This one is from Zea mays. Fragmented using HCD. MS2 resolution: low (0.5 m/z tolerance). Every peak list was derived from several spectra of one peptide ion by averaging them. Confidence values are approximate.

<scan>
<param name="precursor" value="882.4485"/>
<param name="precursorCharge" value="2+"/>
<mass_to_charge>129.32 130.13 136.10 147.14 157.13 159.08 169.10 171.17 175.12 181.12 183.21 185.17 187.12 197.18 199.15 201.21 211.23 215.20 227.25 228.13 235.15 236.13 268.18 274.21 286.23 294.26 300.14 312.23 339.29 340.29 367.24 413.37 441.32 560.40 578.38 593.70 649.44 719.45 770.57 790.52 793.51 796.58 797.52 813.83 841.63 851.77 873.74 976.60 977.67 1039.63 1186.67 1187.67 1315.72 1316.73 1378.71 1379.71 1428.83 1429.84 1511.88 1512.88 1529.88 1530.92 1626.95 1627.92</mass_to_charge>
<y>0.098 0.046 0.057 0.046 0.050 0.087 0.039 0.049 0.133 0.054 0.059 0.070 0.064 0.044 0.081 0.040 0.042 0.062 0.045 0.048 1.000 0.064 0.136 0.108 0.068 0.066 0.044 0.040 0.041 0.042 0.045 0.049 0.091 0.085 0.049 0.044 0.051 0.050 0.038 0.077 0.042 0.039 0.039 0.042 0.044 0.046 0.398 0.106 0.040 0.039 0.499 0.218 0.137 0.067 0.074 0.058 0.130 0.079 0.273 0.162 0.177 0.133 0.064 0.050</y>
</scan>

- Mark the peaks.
  y1 +R at 175.12 | y6 at 719.45 | y7 +A at 790.52 | y8 +W at 976.60 | y10 +PI at 1186.67 | y11 +E at 1315.72 | y12 +L at 1428.83 | y13 +T at 1529.88 | y14 +P at 1626.95 | b2 +HP at 235.15 | b5 +TLE at 578.38 | y1-H2O at 157.13 | y11-H2O++ at 649.44 | y13-H2O at 1511.88 | b5-H2O at 560.40 | b7-H2O at 770.57 | prec-H2O++ at 873.74 | imm(W) at 159.08 | y8 M+1 at 977.67 | y10 M+1 at 1187.67 | y11 M+1 at 1316.73 | y12 M+1 at 1429.84 | y13 M+1 at 1530.92 | y14 M+1 at 1627.92

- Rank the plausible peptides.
  1. HPTLEPIWANAMLDR, 99%

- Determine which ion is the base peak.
  Assignment for m/z 235.15: b2, i.e. the first 2 residues (HP), charge 1+.